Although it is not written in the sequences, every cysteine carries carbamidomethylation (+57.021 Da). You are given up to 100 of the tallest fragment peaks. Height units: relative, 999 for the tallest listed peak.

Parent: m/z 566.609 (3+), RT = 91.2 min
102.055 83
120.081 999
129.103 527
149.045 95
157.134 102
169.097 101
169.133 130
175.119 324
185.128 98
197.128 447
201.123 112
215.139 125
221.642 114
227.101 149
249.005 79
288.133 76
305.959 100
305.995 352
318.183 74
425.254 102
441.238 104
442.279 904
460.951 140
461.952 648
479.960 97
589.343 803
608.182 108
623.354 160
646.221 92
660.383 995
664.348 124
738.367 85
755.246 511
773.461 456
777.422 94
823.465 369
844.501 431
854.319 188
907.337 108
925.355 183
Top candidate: CGCTEFVALAFPAVR (99%)
Modified residues: only the fixed ones | Formula: C75H116N20O21S2 | Share of listed intensity explained: 62% | Cleavages seen: 8 of 14 | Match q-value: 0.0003 | Protein: Exosporium cysteine rich protein (CdeC, Q18AS2)
Matched peaks:
102.055,imm E
120.081,imm F
157.134,internal AL-28
169.097,internal PA
175.119,y1
185.128,internal AL
221.642,y4^2+
318.183,internal FVA
425.254,y4-17
442.279,y4
589.343,y5
608.182,b5
660.383,y6
755.246,b6
773.461,y7
844.501,y8
854.319,b7
907.337,b8-18
925.355,b8

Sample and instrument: The sample originates from Clostridioides difficile 630. Conditions of this sample: strain: 630; material: spores; extract: total spore proteins, urea 8 M. Digestion of the proteins employed trypsin. The mass spectrometer used was Q Exactive HF, with HCD as the fragmentation method.